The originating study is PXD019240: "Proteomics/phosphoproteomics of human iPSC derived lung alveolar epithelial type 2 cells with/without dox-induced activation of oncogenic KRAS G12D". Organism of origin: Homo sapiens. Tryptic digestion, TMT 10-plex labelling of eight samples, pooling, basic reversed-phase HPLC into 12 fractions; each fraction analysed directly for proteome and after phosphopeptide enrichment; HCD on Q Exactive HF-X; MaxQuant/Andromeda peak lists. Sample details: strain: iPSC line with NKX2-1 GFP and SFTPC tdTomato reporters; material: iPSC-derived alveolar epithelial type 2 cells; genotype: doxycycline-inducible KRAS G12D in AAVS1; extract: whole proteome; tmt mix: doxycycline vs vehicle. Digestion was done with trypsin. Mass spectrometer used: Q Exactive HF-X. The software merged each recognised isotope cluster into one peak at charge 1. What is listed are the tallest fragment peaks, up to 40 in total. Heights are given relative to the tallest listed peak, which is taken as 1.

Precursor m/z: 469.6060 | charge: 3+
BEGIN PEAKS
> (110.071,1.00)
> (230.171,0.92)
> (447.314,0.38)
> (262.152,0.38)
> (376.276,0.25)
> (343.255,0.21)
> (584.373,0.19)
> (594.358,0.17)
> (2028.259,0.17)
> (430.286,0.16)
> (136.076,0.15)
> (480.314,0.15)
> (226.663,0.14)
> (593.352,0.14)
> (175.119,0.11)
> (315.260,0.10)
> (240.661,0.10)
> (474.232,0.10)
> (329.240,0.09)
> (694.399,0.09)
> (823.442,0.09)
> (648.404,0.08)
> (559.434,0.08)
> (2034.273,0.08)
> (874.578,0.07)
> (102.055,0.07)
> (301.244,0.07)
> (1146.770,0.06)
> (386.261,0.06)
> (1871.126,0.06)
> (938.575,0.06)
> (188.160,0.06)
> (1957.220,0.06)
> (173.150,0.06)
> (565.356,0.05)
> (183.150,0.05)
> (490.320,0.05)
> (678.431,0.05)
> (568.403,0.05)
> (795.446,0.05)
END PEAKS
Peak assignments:
ion	m/z
y1	376.276
y2	447.314
y3	584.373
b1	329.240
b2	430.286
b3	593.352
b4	694.399
b5	823.442
a1	301.244
a3	565.356
a5	795.446
imm(E)	102.055
imm(H)	110.071
imm(Y)	136.076
whole tag	230.171
Proposed peptide: [TMT6plex]-VTYTEHAK[TMT6plex]
Certainty: high
Modified residues: a TMT 6/10/11-plex tag on the N-terminus and a TMT 6/10/11-plex tag on K8 | Formula: C58[13C]8H105N13[15N]2O18 | Error: -0.7 ppm | Explained intensity: 59% | Source protein: Histone H4 (H4C1, P62805) | Position in protein: 71-78 | Protein's organism: Homo sapiens | Neutral mass: 1405.796 Da | Specificity: one end was not made by the enzyme | Order not shown by the fragments: none